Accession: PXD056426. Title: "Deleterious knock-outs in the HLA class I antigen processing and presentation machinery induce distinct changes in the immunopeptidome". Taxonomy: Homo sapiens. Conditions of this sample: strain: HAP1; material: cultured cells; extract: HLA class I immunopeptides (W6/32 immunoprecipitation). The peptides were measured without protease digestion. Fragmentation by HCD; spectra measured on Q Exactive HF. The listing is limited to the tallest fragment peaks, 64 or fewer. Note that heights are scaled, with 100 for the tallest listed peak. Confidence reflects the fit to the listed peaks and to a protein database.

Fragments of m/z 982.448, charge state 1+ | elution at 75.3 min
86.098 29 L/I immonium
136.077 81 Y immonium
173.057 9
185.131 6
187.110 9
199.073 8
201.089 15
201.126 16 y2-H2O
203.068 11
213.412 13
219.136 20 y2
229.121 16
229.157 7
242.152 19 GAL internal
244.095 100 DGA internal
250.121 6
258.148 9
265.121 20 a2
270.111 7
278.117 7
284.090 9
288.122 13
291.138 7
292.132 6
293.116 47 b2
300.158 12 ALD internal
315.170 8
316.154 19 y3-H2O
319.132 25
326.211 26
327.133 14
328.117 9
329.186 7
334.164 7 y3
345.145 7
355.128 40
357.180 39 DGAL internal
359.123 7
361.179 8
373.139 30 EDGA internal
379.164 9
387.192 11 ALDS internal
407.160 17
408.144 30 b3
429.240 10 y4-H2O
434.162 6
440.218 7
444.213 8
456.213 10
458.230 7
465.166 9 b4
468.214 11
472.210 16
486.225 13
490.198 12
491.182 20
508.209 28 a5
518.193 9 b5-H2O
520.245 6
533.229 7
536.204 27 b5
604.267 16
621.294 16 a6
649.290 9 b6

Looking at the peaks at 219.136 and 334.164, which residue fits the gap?
They sit 115.028 apart, and that matches aspartate (D) (residue mass 115.027).

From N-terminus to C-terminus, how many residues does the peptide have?
Residues: 9.

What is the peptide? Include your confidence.
YEDGALDSL (0.99)